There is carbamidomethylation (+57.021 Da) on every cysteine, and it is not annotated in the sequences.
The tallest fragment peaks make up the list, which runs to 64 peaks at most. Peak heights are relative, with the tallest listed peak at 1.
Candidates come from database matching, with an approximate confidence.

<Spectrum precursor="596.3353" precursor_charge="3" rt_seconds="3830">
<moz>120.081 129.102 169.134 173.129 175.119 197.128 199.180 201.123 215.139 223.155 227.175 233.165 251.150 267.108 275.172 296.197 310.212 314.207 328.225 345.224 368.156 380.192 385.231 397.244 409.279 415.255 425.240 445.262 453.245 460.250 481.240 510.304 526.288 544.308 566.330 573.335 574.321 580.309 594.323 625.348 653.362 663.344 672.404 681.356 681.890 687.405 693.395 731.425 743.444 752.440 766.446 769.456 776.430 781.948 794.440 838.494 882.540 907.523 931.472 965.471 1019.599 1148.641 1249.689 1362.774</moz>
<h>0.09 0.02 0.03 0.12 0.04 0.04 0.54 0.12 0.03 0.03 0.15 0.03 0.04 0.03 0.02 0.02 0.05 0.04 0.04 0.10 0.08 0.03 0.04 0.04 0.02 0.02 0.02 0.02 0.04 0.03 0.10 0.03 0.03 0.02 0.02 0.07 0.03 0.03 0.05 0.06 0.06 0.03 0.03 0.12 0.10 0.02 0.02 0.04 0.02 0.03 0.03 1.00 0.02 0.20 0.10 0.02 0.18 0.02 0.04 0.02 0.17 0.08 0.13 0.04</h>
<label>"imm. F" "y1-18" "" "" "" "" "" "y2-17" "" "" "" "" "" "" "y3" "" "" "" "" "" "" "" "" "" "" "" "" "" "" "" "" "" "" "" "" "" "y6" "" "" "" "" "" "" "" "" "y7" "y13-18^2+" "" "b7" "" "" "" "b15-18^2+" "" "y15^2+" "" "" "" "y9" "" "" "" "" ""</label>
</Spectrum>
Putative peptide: KAPSIVFIDEIDAIGAK
Estimated confidence: 90%
Modifications: none; Molecular formula: C82H135N19O25; Monoisotopic mass: 1785.9877 Da; Bonds covered: 6 of 16; Measured neutral mass: 1785.984 Da; Residues the ladder does not order: K1-A2, P3-F7, D9-E10, D12-I14, G15-K17

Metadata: Sample conditions: organism: Metallosphaera javensis; material: whole cells; treatment: none (host monoculture). Protease: trypsin. Fragmentation: HCD; instrument: Orbitrap Exploris 480.